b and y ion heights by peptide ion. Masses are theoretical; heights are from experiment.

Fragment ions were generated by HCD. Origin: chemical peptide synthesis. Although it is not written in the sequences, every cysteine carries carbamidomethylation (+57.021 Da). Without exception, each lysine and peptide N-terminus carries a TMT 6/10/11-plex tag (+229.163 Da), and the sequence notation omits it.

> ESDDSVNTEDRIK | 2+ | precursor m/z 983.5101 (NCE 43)
* m/z=359.213 I=540 ion=b1
* m/z=376.276 I=780 ion=y1
* m/z=446.245 I=140 ion=b2
* m/z=489.360 I=420 ion=y2
* m/z=561.272 I=560 ion=b3
* m/z=645.461 I=710 ion=y3
* m/z=645.864 I=40 ion=y9^2
* m/z=676.299 I=1000 ion=b4
* m/z=760.488 I=240 ion=y4
* m/z=763.331 I=450 ion=b5
* m/z=862.399 I=140 ion=b6
* m/z=976.442 I=140 ion=b7
* m/z=990.578 I=50 ion=y6
* m/z=1104.621 I=50 ion=y7
* m/z=1206.532 I=30 ion=b9
* m/z=1290.721 I=210 ion=y9
* m/z=1321.559 I=60 ion=b10
* m/z=1405.748 I=60 ion=y10
* m/z=1607.807 I=40 ion=y12

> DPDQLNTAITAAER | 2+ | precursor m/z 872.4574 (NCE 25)
* m/z=175.119 I=240 ion=y1
* m/z=345.197 I=1000 ion=b1
* m/z=446.236 I=40 ion=y4
* m/z=547.283 I=60 ion=y5
* m/z=557.277 I=610 ion=b3
* m/z=685.335 I=60 ion=b4
* m/z=700.362 I=120 ion=y13^2
* m/z=731.405 I=30 ion=y7
* m/z=798.419 I=50 ion=b5
* m/z=832.452 I=40 ion=y8
* m/z=912.462 I=30 ion=b6
* m/z=946.495 I=80 ion=y9
* m/z=1013.510 I=30 ion=b7
* m/z=1059.579 I=60 ion=y10
* m/z=1187.638 I=300 ion=y11
* m/z=1197.631 I=50 ion=b9
* m/z=1399.718 I=270 ion=y13
* m/z=1569.796 I=40 ion=b13

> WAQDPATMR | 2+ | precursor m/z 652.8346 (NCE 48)
* m/z=175.119 I=1000 ion=y1
* m/z=288.152 I=10 ion=y5^2
* m/z=306.159 I=150 ion=y2
* m/z=407.207 I=90 ion=y3
* m/z=416.250 I=490 ion=b1
* m/z=478.244 I=40 ion=y4
* m/z=487.287 I=350 ion=b2
* m/z=575.297 I=940 ion=y5
* m/z=615.345 I=120 ion=b3
* m/z=730.372 I=370 ion=b4
* m/z=898.462 I=20 ion=b6

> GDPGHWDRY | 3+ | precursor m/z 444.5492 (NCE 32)
* m/z=182.081 I=20 ion=y1
* m/z=287.192 I=30 ion=b1
* m/z=338.182 I=100 ion=y2
* m/z=347.180 I=20 ion=b5^2
* m/z=388.677 I=220 ion=y5^2
* m/z=402.219 I=1000 ion=b2
* m/z=417.188 I=60 ion=y6^2
* m/z=453.209 I=90 ion=y3
* m/z=465.714 I=190 ion=y7^2
* m/z=499.271 I=30 ion=b3
* m/z=556.293 I=310 ion=b4
* m/z=639.289 I=500 ion=y4
* m/z=693.352 I=20 ion=b5
* m/z=776.347 I=80 ion=y5
* m/z=833.369 I=130 ion=y6

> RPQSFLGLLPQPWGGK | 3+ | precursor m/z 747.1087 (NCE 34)
* m/z=338.703 I=60 ion=y4^2
* m/z=376.276 I=70 ion=y1
* m/z=386.271 I=50 ion=b1
* m/z=387.229 I=690 ion=y5^2
* m/z=423.245 I=10 ion=b5^2
* m/z=433.297 I=110 ion=y2
* m/z=451.258 I=20 ion=y6^2
* m/z=479.787 I=30 ion=b6^2
* m/z=490.319 I=500 ion=y3
* m/z=499.785 I=220 ion=y7^2
* m/z=508.298 I=200 ion=b7^2
* m/z=556.327 I=50 ion=y8^2
* m/z=564.840 I=760 ion=b8^2
* m/z=621.382 I=910 ion=b9^2
* m/z=669.908 I=80 ion=b10^2
* m/z=676.398 I=190 ion=y4
* m/z=733.938 I=390 ion=b11^2
* m/z=773.451 I=1000 ion=y5
* m/z=782.464 I=10 ion=b12^2
* m/z=845.483 I=10 ion=b5
* m/z=875.504 I=10 ion=b13^2
* m/z=901.509 I=40 ion=y6
* m/z=958.567 I=10 ion=b6
* m/z=998.562 I=270 ion=y7
* m/z=1015.589 I=40 ion=b7
* m/z=1111.646 I=20 ion=y8
* m/z=1128.673 I=110 ion=b8
* m/z=1241.757 I=240 ion=b9
* m/z=1466.868 I=50 ion=b11

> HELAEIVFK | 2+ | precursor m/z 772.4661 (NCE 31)
* m/z=367.229 I=720 ion=b1
* m/z=376.276 I=770 ion=y1
* m/z=496.272 I=1000 ion=b2
* m/z=523.344 I=810 ion=y2
* m/z=609.356 I=680 ion=b3
* m/z=622.413 I=670 ion=y3
* m/z=680.393 I=570 ion=b4
* m/z=735.497 I=540 ion=y4
* m/z=809.435 I=870 ion=b5
* m/z=864.539 I=570 ion=y5
* m/z=922.520 I=710 ion=b6
* m/z=935.576 I=900 ion=y6
* m/z=1021.588 I=710 ion=b7
* m/z=1048.660 I=850 ion=y7
* m/z=1168.656 I=310 ion=b8
* m/z=1177.703 I=840 ion=y8

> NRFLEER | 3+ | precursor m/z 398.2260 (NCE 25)
* m/z=175.119 I=810 ion=y1
* m/z=250.661 I=370 ion=b2^2
* m/z=273.648 I=20 ion=y4^2
* m/z=304.162 I=410 ion=y2
* m/z=324.195 I=140 ion=b3^2
* m/z=344.213 I=90 ion=b1
* m/z=347.182 I=20 ion=y5^2
* m/z=380.737 I=150 ion=b4^2
* m/z=433.204 I=510 ion=y3
* m/z=445.258 I=580 ion=b5^2
* m/z=509.780 I=1000 ion=b6^2
* m/z=546.288 I=310 ion=y4
* m/z=693.357 I=260 ion=y5

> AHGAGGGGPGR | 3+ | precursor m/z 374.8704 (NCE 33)
* m/z=165.100 I=50 ion=y3^2
* m/z=175.119 I=80 ion=y1
* m/z=219.637 I=1000 ion=b2^2
* m/z=248.147 I=810 ion=b3^2
* m/z=283.666 I=130 ion=b4^2
* m/z=301.207 I=180 ion=b1
* m/z=312.177 I=170 ion=b5^2
* m/z=329.193 I=70 ion=y3
* m/z=340.688 I=60 ion=b6^2
* m/z=386.215 I=80 ion=y4
* m/z=397.709 I=50 ion=b8^2
* m/z=438.266 I=110 ion=b2
* m/z=443.236 I=160 ion=y5
* m/z=495.288 I=130 ion=b3
* m/z=500.258 I=190 ion=y6
* m/z=557.279 I=580 ion=y7
* m/z=628.316 I=150 ion=y8
* m/z=685.338 I=110 ion=y9

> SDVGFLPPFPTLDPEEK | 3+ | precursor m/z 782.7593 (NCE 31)
* m/z=366.210 I=160 ion=y4^2
* m/z=376.276 I=100 ion=y1
* m/z=505.318 I=80 ion=y2
* m/z=579.316 I=210 ion=y8^2
* m/z=588.319 I=40 ion=b4
* m/z=634.361 I=30 ion=y3
* m/z=731.414 I=680 ion=y4
* m/z=735.387 I=360 ion=b5
* m/z=749.903 I=730 ion=y11^2
* m/z=846.441 I=200 ion=y5
* m/z=848.472 I=1000 ion=b6
* m/z=1060.572 I=30 ion=y7
* m/z=1157.625 I=160 ion=y8
* m/z=1189.646 I=170 ion=b9
* m/z=1401.746 I=30 ion=y10

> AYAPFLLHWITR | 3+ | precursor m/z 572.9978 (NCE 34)
* m/z=175.119 I=160 ion=y1
* m/z=276.167 I=70 ion=y2
* m/z=301.207 I=40 ion=b1
* m/z=356.698 I=620 ion=y5^2
* m/z=389.251 I=270 ion=y3
* m/z=413.240 I=120 ion=y6^2
* m/z=464.271 I=160 ion=b2
* m/z=469.782 I=50 ion=y7^2
* m/z=535.308 I=920 ion=b3
* m/z=571.832 I=140 ion=b8^2
* m/z=575.330 I=1000 ion=y4
* m/z=591.843 I=50 ion=y9^2
* m/z=627.361 I=20 ion=y10^2
* m/z=632.361 I=50 ion=b4
* m/z=664.871 I=40 ion=b9^2
* m/z=712.389 I=820 ion=y5
* m/z=721.413 I=20 ion=b10^2
* m/z=779.429 I=800 ion=b5
* m/z=825.473 I=390 ion=y6
* m/z=892.513 I=490 ion=b6
* m/z=938.557 I=140 ion=y7
* m/z=1005.597 I=300 ion=b7
* m/z=1085.625 I=50 ion=y8
* m/z=1182.678 I=50 ion=y9

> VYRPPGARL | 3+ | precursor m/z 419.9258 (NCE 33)
* m/z=132.102 I=70 ion=y1
* m/z=257.161 I=110 ion=y5^2
* m/z=288.203 I=20 ion=y2
* m/z=305.687 I=420 ion=y6^2
* m/z=324.705 I=1000 ion=b3^2
* m/z=329.239 I=490 ion=b1
* m/z=359.240 I=30 ion=y3
* m/z=373.232 I=40 ion=b4^2
* m/z=383.738 I=30 ion=y7^2
* m/z=416.262 I=200 ion=y4
* m/z=450.269 I=110 ion=b6^2
* m/z=465.269 I=100 ion=y8^2
* m/z=485.787 I=170 ion=b7^2
* m/z=492.302 I=250 ion=b2
* m/z=513.314 I=490 ion=y5
* m/z=610.367 I=430 ion=y6
* m/z=648.403 I=20 ion=b3

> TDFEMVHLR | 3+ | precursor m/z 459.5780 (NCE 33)
* m/z=175.119 I=300 ion=y1
* m/z=213.135 I=370 ion=y3^2
* m/z=262.669 I=100 ion=y4^2
* m/z=288.203 I=270 ion=y2
* m/z=328.189 I=60 ion=y5^2
* m/z=331.218 I=60 ion=b1
* m/z=425.262 I=910 ion=y3
* m/z=446.245 I=940 ion=b2
* m/z=466.245 I=20 ion=y7^2
* m/z=524.330 I=630 ion=y4
* m/z=593.313 I=620 ion=b3
* m/z=655.371 I=480 ion=y5
* m/z=722.356 I=1000 ion=b4
* m/z=784.413 I=110 ion=y6
* m/z=853.396 I=340 ion=b5
* m/z=952.465 I=60 ion=b6

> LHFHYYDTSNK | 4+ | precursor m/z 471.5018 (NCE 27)
* m/z=240.660 I=20 ion=b2^2
* m/z=245.663 I=80 ion=y2^2
* m/z=289.179 I=50 ion=y3^2
* m/z=343.254 I=30 ion=b1
* m/z=376.276 I=850 ion=y1
* m/z=382.724 I=370 ion=b4^2
* m/z=402.536 I=330 ion=b7^3
* m/z=436.219 I=130 ion=b8^3
* m/z=464.256 I=480 ion=b5^2
* m/z=480.313 I=100 ion=b2
* m/z=490.319 I=1000 ion=y2
* m/z=545.787 I=230 ion=b6^2
* m/z=577.351 I=150 ion=y3
* m/z=603.301 I=1000 ion=b7^2
* m/z=627.382 I=90 ion=b3
* m/z=653.825 I=190 ion=b8^2
* m/z=697.341 I=50 ion=b9^2
* m/z=764.440 I=70 ion=b4
* m/z=927.504 I=20 ion=b5